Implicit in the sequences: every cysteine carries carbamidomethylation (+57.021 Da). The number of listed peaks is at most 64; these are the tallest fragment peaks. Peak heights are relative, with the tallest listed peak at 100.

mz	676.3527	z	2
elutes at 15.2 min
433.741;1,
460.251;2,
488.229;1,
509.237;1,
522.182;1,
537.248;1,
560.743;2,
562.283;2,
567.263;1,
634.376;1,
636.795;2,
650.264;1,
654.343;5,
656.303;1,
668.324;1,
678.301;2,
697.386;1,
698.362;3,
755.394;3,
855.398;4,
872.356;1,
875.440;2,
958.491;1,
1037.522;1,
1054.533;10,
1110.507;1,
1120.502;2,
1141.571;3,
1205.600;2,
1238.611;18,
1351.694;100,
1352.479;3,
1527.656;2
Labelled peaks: 562.283 (y11-H2O²⁺) | 654.343 (y6) | 698.362 (b7) | 755.394 (y7) | 1037.522 (y10-NH3) | 1054.533 (y10) | 1141.571 (y11) | 1205.600 (b12) | 1238.611 (y12)
Proposed sequence: IPSPTTTPPPTDK
Estimated confidence: confident, 99%
Molecular formula: C60H98N14O21
Error: -9.1 ppm
Intensity explained: 26%
Protein: Myosin-2 (PDIGIT_LOCUS6387, A0A9W4XIM7)
Species: Periconia digitata

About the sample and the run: The sample comes from Periconia digitata. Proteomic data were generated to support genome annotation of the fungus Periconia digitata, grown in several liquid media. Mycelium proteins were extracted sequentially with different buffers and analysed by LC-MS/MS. Experimental condition: strain: Y3 (CNCM I-4278); material: mycelium. The peptides result from digestion with trypsin. Which instrument? timsTOF Pro.